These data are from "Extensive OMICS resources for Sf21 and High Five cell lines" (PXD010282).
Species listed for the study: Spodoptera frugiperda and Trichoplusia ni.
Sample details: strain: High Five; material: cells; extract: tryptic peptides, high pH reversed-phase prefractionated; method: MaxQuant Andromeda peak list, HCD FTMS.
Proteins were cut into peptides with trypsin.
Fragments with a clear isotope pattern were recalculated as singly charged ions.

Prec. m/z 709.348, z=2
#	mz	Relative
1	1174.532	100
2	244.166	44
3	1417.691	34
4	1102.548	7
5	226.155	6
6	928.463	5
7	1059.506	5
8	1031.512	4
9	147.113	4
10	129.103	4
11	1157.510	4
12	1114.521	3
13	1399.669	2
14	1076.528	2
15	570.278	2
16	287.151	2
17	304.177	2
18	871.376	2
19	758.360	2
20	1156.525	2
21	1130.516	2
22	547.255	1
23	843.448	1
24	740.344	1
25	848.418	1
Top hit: FRHESTLGMDPK
Reliability: almost certain, 99%
Modifications: none
Molecular formula: C61H96N18O19S
Theoretical neutral mass: 1416.6820 Da
Matched intensity: 93%
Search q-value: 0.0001
Protein match: 60S ribosomal protein L29 (LOC113492046, A0A7E5VA14)
Location: 27-38
Organism: Trichoplusia ni
Measured neutral mass: 1416.681 Da
Order not shown by the fragments: F1-R2, H3-E4, S5-T6
Assignments: 147.113: y1, 244.166: y2, 547.255: y5, 848.418: y8, 1114.521: y10, 304.177: b2, 570.278: b4, 758.360: b6, 928.463: b8, 1059.506: b9, 1174.532: b10, 129.103: y1-H2O, 226.155: y2-H2O, 287.151: b2-NH3, 740.344: b6-H2O, 1156.525: b10-H2O, 1157.510: b10-NH3, 1031.512: a9, 1417.691: prec